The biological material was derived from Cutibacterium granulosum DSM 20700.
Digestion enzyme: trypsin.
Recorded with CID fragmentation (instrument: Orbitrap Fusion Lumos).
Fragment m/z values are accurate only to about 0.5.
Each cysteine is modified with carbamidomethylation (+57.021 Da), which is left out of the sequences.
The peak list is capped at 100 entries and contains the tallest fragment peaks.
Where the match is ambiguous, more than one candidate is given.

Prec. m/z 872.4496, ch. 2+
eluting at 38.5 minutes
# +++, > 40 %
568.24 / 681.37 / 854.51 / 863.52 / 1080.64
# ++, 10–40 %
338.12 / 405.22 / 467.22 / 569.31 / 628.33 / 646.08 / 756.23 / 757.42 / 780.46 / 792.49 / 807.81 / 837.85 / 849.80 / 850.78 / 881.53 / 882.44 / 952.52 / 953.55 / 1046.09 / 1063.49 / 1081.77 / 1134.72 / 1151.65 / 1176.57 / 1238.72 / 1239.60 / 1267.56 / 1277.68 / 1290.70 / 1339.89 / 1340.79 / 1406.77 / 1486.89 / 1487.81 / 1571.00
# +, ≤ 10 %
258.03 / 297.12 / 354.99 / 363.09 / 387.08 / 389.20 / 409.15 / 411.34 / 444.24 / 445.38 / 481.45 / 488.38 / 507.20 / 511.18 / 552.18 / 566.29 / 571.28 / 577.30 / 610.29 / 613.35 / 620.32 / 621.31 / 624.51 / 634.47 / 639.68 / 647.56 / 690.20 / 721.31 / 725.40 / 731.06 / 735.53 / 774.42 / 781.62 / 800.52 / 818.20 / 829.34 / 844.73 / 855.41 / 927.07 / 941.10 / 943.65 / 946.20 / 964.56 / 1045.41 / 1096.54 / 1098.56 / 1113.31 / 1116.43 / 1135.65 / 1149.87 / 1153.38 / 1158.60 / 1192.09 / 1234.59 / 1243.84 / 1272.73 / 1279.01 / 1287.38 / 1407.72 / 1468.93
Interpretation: EKFTSAQATVLTEYR, confident, 99%
Theoretical neutral mass: 1742.8839 Da; Error: +0.4 ppm; Explained intensity: 52%; Backbone bonds with an ion: 12 of 14; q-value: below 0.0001; Protein: Large ribosomal subunit protein uL10 (rplJ, U1GA33); Precursor neutral mass: 1742.885 Da; Order taken from the database: E1-K2, Y14-R15
Fragment matches: 338.12 (y2), 467.22 (y3), 568.24 (y4), 681.37 (y5), 780.46 (y6), 881.53 (y7), 952.52 (y8), 1080.64 (y9), 1151.65 (y10), 1238.72 (y11), 620.32 (y11 2+), 1486.89 (y13), 405.22 (b3), 792.49 (b7), 964.56 (b9), 1063.49 (b10), 1176.57 (b11), 1277.68 (b12), 1406.77 (b13), 488.38 (b4-H2O), 774.42 (b7-H2O), 1158.60 (b11-H2O), 863.52 (parent-H2O 2+), 569.31 (y4 isotope), 781.62 (y6 isotope), 882.44 (y7 isotope), 1081.77 (y9 isotope), 1239.60 (y11 isotope), 1407.72 (b13 isotope), 1487.81 (y13 isotope)